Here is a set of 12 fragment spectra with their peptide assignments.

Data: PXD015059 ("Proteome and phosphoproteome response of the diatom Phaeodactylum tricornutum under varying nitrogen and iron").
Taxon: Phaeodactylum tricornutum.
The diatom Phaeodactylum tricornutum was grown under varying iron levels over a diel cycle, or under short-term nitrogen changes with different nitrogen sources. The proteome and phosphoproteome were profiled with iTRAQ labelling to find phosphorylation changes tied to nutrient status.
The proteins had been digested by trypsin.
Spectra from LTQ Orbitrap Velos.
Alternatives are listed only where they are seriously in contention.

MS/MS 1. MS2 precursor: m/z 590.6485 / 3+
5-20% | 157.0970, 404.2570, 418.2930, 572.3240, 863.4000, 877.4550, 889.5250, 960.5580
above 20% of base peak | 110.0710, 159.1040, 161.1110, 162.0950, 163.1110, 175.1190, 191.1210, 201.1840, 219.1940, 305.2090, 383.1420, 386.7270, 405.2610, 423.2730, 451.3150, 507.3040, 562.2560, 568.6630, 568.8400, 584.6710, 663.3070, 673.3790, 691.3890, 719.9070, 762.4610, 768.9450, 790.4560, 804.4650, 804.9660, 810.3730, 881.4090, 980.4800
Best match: [iTRAQ8plex]-TTPSVVAFTNSGER (confidence 99%)
Cleavages seen: 8 of 13; Organism: Phaeodactylum tricornutum
Assignments: 175.1190 [y1] | 305.2090 [cleaved tag] | 507.3040 [b2] | 562.2560 [y5] | 663.3070 [y6] | 673.3790 [b4-H2O] | 691.3890 [b4] | 762.4610 [a5] | 790.4560 [b5] | 810.3730 [y7] | 863.4000 [y8-H2O] | 881.4090 [y8] | 889.5250 [b6] | 960.5580 [b7] | 980.4800 [y9]

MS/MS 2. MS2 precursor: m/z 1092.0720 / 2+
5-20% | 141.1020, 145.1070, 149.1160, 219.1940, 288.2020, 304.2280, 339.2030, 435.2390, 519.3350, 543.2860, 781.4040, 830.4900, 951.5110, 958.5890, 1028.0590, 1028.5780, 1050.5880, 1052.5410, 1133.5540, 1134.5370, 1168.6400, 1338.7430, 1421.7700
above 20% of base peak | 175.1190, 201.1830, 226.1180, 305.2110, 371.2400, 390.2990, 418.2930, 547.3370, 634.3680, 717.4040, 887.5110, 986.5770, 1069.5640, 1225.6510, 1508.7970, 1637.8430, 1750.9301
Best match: [iTRAQ8plex]-IESM[Oxidation]LGVPQLSTGDM[Oxidation]LR (confidence 99%)
Cleavages seen: 9 of 16; Organism: Phaeodactylum tricornutum
Assignments: 175.1190 [y1] | 288.2020 [y2] | 305.2110 [cleaved tag] | 339.2030 [int. PQL] | 371.2400 [y3-CH4SO] | 390.2990 [a1] | 418.2930 [b1] | 435.2390 [y3] | 519.3350 [a2] | 543.2860 [y5-CH4SO] | 547.3370 [b2] | 634.3680 [b3] | 717.4040 [b4-CH4SO] | 781.4040 [b4] | 830.4900 [b5-CH4SO] | 887.5110 [b6-CH4SO] | 951.5110 [b6] | 986.5770 [b7-CH4SO] | 1050.5880 [b7] | 1069.5640 [y10-CH4SO] | 1133.5540 [y10] | 1225.6510 [y12-CH4SO]

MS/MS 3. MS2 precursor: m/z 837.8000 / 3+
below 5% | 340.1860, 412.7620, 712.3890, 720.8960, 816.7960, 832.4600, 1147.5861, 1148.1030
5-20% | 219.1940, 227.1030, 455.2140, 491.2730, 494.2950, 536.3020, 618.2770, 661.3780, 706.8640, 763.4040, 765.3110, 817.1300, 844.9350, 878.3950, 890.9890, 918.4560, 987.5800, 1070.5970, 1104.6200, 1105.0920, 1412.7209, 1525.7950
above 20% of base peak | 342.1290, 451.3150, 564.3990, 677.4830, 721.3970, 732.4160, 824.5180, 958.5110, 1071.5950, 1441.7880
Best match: [iTRAQ8plex]-ANGLAPEIPEDLYM[Oxidation]LIK[iTRAQ8plex] (confidence 90%)
Cleavages seen: 7 of 16; Organism: Phaeodactylum tricornutum
Assignments: 227.1030 [int. PE] | 340.1860 [int. PEI] | 342.1290 [int. PED] | 412.7620 [y4^2] | 451.3150 [y1] | 455.2140 [int. IPED] | 494.2950 [y5^2] | 564.3990 [y2] | 618.2770 [int. PEDLY] | 677.4830 [y3] | 712.3890 [y9-H2O^2] | 721.3970 [y9^2] | 765.3110 [int. PEDLYM[Oxidation]] | 824.5180 [y4] | 890.9890 [y12^2] | 987.5800 [y5] | 1441.7880 [y9]

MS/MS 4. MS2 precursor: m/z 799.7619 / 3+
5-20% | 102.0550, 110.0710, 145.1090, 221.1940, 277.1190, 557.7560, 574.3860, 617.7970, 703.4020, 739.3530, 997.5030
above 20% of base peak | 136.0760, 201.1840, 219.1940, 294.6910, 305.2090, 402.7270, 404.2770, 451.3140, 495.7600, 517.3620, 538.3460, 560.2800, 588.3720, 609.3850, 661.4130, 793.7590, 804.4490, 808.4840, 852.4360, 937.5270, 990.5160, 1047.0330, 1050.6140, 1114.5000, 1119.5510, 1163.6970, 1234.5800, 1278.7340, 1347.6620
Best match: [iTRAQ8plex]-VLGSFELIDEGETDHK[iTRAQ8plex] (confidence 99%)
Cleavages seen: 14 of 15; Organism: Phaeodactylum tricornutum
Assignments: 102.0550 [Imm-E] | 110.0710 [Imm-H] | 277.1190 [int. FE] | 294.6910 [y2^2] | 305.2090 [cleaved tag] | 402.7270 [y4^2] | 404.2770 [b1] | 451.3140 [y1] | 495.7600 [y6^2] | 517.3620 [b2] | 560.2800 [y7^2] | 574.3860 [b3] | 588.3720 [y2] | 617.7970 [y8^2] | 661.4130 [b4] | 703.4020 [y3] | 793.7590 [parent-H2O^3] | 804.4490 [y4] | 808.4840 [b5] | 937.5270 [b6] | 990.5160 [y6] | 997.5030 [y15^2] | 1050.6140 [b7] | 1119.5510 [y7] | 1163.6970 [b8] | 1234.5800 [y8] | 1278.7340 [b9] | 1347.6620 [y9]

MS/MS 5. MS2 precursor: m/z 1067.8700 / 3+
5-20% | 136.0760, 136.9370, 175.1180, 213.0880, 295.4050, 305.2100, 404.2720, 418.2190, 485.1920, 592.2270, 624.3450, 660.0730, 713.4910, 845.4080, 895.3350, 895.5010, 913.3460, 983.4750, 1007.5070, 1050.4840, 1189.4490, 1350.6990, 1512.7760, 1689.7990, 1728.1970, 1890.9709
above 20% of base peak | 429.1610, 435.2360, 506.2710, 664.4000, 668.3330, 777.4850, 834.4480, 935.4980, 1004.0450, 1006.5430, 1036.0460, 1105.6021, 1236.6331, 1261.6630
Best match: [iTRAQ8plex]-VM[Oxidation]LLPEEEPDTDYIMVATGTGIAPYR (confidence 90%)
Cleavages seen: 12 of 25; Organism: Phaeodactylum tricornutum
Assignments: 136.0760 [Imm-Y] | 175.1180 [y1] | 213.0880 [int. PD] | 305.2100 [cleaved tag] | 429.1610 [int. PDTD] | 435.2360 [y3] | 506.2710 [y4] | 592.2270 [int. PDTDY] | 664.4000 [b3] | 713.4910 [b4-CH4SO] | 777.4850 [b4] | 834.4480 [y8] | 935.4980 [y9] | 1006.5430 [y10] | 1105.6021 [y11] | 1236.6331 [y12] | 1261.6630 [b8] | 1512.7760 [y14] | 1689.7990 [b12]

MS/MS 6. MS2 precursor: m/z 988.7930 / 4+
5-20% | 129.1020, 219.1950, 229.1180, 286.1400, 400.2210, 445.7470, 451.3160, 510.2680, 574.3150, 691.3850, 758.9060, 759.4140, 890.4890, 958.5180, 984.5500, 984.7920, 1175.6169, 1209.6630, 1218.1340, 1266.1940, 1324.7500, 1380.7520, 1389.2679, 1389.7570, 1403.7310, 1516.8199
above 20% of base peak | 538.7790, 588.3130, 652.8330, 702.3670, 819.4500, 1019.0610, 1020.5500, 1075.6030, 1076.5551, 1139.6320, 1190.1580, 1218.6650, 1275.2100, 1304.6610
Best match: [iTRAQ8plex]-SGELQAEGVEVLGTQIPVIVATEDREIFSEK[iTRAQ8plex] (confidence 90%)
Cleavages seen: 13 of 30; Organism: Phaeodactylum tricornutum
Assignments: 229.1180 [int. VE] | 286.1400 [int. EGV] | 400.2210 [int. LGTQ] | 451.3160 [y1] | 691.3850 [b4] | 819.4500 [b5] | 890.4890 [b6] | 1019.0610 [y15^2] | 1075.6030 [y16^2] | 1076.5551 [b8] | 1139.6320 [y17^2] | 1175.6169 [b9] | 1190.1580 [y18^2] | 1209.6630 [y19-H2O^2] | 1218.6650 [y19^2] | 1266.1940 [y20-H2O^2] | 1275.2100 [y20^2] | 1304.6610 [b10] | 1324.7500 [y21^2] | 1380.7520 [y22-NH3^2] | 1389.2679 [y22^2] | 1403.7310 [b11] | 1516.8199 [b12]

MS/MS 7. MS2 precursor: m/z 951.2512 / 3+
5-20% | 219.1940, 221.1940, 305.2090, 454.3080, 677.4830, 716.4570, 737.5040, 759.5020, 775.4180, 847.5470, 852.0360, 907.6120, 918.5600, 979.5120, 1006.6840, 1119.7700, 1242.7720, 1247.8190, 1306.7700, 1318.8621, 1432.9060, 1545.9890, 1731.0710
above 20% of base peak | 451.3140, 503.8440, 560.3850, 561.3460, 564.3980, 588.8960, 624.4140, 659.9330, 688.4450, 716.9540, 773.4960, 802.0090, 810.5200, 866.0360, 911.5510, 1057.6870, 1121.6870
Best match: [iTRAQ8plex]-K[iTRAQ8plex]VAVLGAAGGIGQPLSM[Oxidation]LLK[iTRAQ8plex] (confidence 99%)
Cleavages seen: 16 of 19; Organism: Phaeodactylum tricornutum
Assignments: 305.2090 [cleaved tag] | 451.3140 [y1] | 454.3080 [b3^2] | 503.8440 [b4^2] | 560.3850 [b5^2] | 561.3460 [y7^2] | 564.3980 [y2] | 588.8960 [b6^2] | 624.4140 [b7^2] | 659.9330 [b8^2] | 677.4830 [y3] | 688.4450 [b9^2] | 716.9540 [b10^2] | 737.5040 [b1] | 773.4960 [b11^2] | 802.0090 [b12^2] | 847.5470 [y5-CH4SO] | 866.0360 [b13^2] | 907.6120 [b3] | 911.5510 [y5] | 1006.6840 [b4] | 1057.6870 [y7-CH4SO] | 1119.7700 [b5] | 1121.6870 [y7] | 1242.7720 [y9-CH4SO] | 1247.8190 [b7] | 1306.7700 [y9] | 1318.8621 [b8] | 1432.9060 [b10] | 1545.9890 [b11] | 1731.0710 [b13]

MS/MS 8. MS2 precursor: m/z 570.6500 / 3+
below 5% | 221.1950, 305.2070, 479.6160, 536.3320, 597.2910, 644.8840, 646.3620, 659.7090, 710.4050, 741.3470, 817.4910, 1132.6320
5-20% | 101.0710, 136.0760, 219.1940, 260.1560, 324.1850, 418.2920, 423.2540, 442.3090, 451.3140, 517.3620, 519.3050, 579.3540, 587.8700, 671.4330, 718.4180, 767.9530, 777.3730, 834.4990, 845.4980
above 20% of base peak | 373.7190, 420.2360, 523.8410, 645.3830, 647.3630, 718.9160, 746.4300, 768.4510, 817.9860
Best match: [iTRAQ8plex]-IVPGYVSTEVDAR (confidence 90%)
Cleavages seen: 5 of 12; Organism: Phaeodactylum tricornutum
Assignments: 136.0760 [Imm-Y] | 418.2920 [b1] | 517.3620 [b2] | 597.2910 [y11^2] | 671.4330 [b4] | 777.3730 [y7] | 834.4990 [b5]

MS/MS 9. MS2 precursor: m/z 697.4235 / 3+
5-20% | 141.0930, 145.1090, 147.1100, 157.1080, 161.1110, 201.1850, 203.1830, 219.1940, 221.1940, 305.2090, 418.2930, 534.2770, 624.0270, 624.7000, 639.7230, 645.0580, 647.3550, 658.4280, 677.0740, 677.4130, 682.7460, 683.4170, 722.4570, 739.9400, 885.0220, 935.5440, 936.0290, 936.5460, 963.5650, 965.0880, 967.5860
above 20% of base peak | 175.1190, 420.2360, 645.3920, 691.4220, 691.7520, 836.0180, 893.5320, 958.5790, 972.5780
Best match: [iTRAQ8plex]-DNIQGITK[iTRAQ8plex]PAIRR (confidence 99%)
Cleavages seen: 6 of 12; Organism: Phaeodactylum tricornutum
Assignments: 157.1080 [y1-H2O] | 175.1190 [y1] | 305.2090 [cleaved tag] | 420.2360 [b1] | 534.2770 [b2] | 647.3550 [b3] | 658.4280 [y9^2] | 691.4220 [parent-H2O^3] | 691.7520 [parent-NH3^3] | 722.4570 [y10^2] | 739.9400 [b8^2] | 836.0180 [y12^2] | 958.5790 [b12^2]

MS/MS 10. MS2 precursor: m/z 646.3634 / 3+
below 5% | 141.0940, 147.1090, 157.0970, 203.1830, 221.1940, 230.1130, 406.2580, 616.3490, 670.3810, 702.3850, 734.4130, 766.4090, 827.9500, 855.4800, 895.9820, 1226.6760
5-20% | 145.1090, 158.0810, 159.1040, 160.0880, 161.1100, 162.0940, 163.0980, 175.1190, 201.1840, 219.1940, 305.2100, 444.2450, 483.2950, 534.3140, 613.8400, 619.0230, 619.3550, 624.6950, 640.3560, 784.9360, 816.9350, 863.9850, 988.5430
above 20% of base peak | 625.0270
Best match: [iTRAQ8plex]-TQIGSSAM[Oxidation]AYK[iTRAQ8plex]R (confidence 90%)
Cleavages seen: 4 of 11; Organism: Phaeodactylum tricornutum
Assignments: 175.1190 [y1] | 305.2100 [cleaved tag] | 406.2580 [b1] | 534.3140 [b2] | 625.0270 [parent-CH4SO^3] | 640.3560 [parent-H2O^3] | 670.3810 [y10-CH4SO^2] | 702.3850 [y10^2] | 734.4130 [y11-CH4SO^2] | 766.4090 [y11^2] | 988.5430 [y5] | 1226.6760 [y9-CH4SO]

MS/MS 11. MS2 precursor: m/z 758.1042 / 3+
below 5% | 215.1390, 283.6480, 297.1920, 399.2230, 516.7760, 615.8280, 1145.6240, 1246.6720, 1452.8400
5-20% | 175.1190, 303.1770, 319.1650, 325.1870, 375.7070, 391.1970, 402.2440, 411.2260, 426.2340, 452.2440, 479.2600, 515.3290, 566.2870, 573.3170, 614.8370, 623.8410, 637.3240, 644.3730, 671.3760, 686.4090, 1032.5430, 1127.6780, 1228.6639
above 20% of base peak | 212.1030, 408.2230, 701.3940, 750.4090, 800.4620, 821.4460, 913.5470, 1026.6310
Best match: [iTRAQ8plex]-M[Oxidation]NAIAPNLTILVGELVGAR (confidence 99%)
Cleavages seen: 16 of 18; Organism: Phaeodactylum tricornutum
Assignments: 175.1190 [y1] | 212.1030 [int. PN] | 215.1390 [int. LT] | 303.1770 [y3] | 325.1870 [int. PNL] | 399.2230 [int. LVGE] | 402.2440 [y4] | 426.2340 [int. PNLT] | 452.2440 [b1] | 515.3290 [y5] | 566.2870 [b2] | 637.3240 [b3] | 644.3730 [y6] | 686.4090 [b4-CH4SO] | 701.3940 [y7] | 750.4090 [b4] | 800.4620 [y8] | 821.4460 [b5] | 913.5470 [y9] | 1026.6310 [y10] | 1032.5430 [b7] | 1127.6780 [y11] | 1145.6240 [b8] | 1228.6639 [b9-H2O] | 1246.6720 [b9]

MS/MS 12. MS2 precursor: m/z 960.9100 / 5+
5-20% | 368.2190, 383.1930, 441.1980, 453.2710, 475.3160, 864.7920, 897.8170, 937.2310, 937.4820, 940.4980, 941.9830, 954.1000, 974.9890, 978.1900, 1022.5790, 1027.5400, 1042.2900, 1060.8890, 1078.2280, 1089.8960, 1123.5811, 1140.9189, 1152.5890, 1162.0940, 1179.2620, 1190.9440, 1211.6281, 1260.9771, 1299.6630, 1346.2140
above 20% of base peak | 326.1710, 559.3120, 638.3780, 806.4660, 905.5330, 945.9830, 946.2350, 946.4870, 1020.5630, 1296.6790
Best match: [iTRAQ8plex]-GIYPAVDPLDSTSTM[Oxidation]LQVGIVTEEHYATAENVK[iTRAQ8plex]ETLQR (confidence 90%)
Cleavages seen: 16 of 37; Organism: Phaeodactylum tricornutum
Assignments: 326.1710 [int. DPL] | 383.1930 [int. PAVD] | 441.1980 [int. DPLD] | 475.3160 [b2] | 638.3780 [b3] | 806.4660 [b5] | 864.7920 [y20^3] | 897.8170 [y21^3] | 905.5330 [b6] | 940.4980 [y22^3] | 978.1900 [y23^3] | 1020.5630 [b7] | 1060.8890 [y25^3] | 1089.8960 [y26^3] | 1123.5811 [y27^3] | 1152.5890 [y28^3] | 1162.0940 [y17^2] | 1190.9440 [y29^3] | 1211.6281 [y18^2] | 1260.9771 [y31^3] | 1296.6790 [y20^2] | 1346.2140 [y21^2]